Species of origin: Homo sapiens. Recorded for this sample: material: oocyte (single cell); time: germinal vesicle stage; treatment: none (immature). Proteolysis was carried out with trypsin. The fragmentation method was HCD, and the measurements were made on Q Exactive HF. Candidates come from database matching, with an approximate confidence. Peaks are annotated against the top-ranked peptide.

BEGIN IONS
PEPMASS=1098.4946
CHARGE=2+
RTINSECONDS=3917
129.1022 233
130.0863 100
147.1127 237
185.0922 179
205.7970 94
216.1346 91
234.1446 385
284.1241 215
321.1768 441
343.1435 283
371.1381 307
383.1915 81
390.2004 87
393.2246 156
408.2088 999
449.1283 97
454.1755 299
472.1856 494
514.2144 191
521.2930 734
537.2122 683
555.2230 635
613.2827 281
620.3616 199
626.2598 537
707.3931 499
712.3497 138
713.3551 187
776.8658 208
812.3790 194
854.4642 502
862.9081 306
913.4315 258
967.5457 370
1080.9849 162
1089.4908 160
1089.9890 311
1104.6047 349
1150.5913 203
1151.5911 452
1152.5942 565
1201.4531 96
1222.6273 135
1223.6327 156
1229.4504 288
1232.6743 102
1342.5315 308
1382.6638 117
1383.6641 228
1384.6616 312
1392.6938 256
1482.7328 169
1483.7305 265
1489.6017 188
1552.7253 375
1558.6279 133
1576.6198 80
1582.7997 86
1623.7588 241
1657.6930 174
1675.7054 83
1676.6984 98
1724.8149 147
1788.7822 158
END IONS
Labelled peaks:
y4 408.2088
y5 521.2930
b5-H2O 555.2230
b6-H2O 626.2598
y8 854.4642
y7 707.3931
b4 472.1856
y3 321.1768
y2 234.1446
y13 1552.7253
y9 967.5457
y10 1104.6047
p-NH3^2+ 1089.9890
b11 1342.5315
b3 371.1381
y15^2+ 862.9081
b4-H2O 454.1755
b10 1229.4504
a3 343.1435
y16^2+ 913.4315
y12 1392.6938
y14 1623.7588
y1 147.1127
y1-H2O 129.1022
y13^2+ 776.8658
y6 620.3616
y14^2+ 812.3790
b12 1489.6017
b14-H2O 1657.6930
p-H2O^2+ 1089.4908
b15 1788.7822
y15 1724.8149
b13-H2O 1558.6279
y11 1232.6743
y1-NH3 130.0863
b14 isotope 1676.6984
int C(cam)C(cam)Q 449.1283
a10 1201.4531
y2-H2O 216.1346
y4-H2O 390.2004
b14 1675.7054
b13 1576.6198
Possible peptides:
1. C(cam)N(-nh3)LTTAC(cam)C(cam)QHLFSVLSSSK	75%
2. none of these	25%